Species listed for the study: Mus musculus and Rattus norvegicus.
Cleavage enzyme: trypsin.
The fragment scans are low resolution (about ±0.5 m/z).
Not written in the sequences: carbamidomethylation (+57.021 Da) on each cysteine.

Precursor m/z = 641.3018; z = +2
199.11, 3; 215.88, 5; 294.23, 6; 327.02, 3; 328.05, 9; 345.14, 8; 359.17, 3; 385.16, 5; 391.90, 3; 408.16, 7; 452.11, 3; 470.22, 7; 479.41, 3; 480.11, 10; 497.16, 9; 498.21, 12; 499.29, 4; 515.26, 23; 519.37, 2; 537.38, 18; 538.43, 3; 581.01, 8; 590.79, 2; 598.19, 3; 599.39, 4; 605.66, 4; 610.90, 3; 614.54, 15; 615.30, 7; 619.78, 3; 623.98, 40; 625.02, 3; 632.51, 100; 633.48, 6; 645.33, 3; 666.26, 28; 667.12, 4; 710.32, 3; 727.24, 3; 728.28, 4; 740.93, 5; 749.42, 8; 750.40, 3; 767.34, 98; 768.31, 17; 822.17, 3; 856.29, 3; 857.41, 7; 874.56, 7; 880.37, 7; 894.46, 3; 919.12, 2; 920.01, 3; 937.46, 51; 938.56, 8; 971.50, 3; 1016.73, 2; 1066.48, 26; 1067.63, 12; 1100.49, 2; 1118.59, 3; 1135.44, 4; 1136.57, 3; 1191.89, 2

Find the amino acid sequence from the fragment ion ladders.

Precursor m/z = 641.3018, charge = 2+, neutral mass = 1280.589 Da.

y series, C-terminal residue first, counted from water plus a proton (19.018):
y2 294.23: +275.21 = a gap that fits C(+57.02) + D, or F + K/Q, or K/Q + M(+15.99) (order open)
y3 408.16: +113.93 = N
y4 537.38: +129.22 = E
y5 666.26: +128.88 = E
y6 767.34: +101.08 = T
y7 880.37: +113.03 = L/I
y8 937.46: +57.09 = G
y9 1066.48: +129.02 = E
Interval from the last y ion to the full peptide (MH+): 215.12 = a gap that fits K/Q + S, or N + T (order open)

Reading from the N-terminal end, the b series starts at a proton (1.007):
b 345.14: +344.13 = a gap (residues unknown)
b 515.26: +170.12 = a gap that fits A + V, or G + L/I (order open)
b 1135.44: +620.18 = a gap (residues unknown)
Difference between MH+ less water and the last b ion: 128.15 = K/Q

Joining the ladders at b 1135.44 and y 294.23: 147.07 = F

Together the steps give [215.12]EGLTEENF(K/Q), with each open stretch written as its mass. Each L may be isoleucine.

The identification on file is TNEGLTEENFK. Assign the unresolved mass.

- TN: calculated 215.091, observed 215.12
Total: 1280.588 Da calculated, 1280.589 Da from the precursor.

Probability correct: 99%
Labelled peaks: 294.23 y2+, 408.16 y3+, 537.38 y4+, 666.26 y5+, 767.34 y6+, 880.37 y7+, 937.46 y8+, 1066.48 y9+, 590.79 y10++, 345.14 b3+, 515.26 b5+, 1135.44 b10+, 749.42 y6-H2O+, 199.11 b2-NH3+, 328.05 b3-NH3+, 385.16 b4-NH3+, 497.16 b5-H2O+, 498.21 b5-NH3+, 598.19 b6-H2O+, 727.24 b7-H2O+, 728.28 b7-NH3+, 856.29 b8-H2O+, 857.41 b8-NH3+, 632.51 parent-H2O++, 499.29 b5-NH3+ M+1, 538.43 y4+ M+1, 667.12 y5+ M+1, 768.31 y6+ M+1, 938.56 y8+ M+1, 1067.63 y9+ M+1, 1136.57 b10+ M+1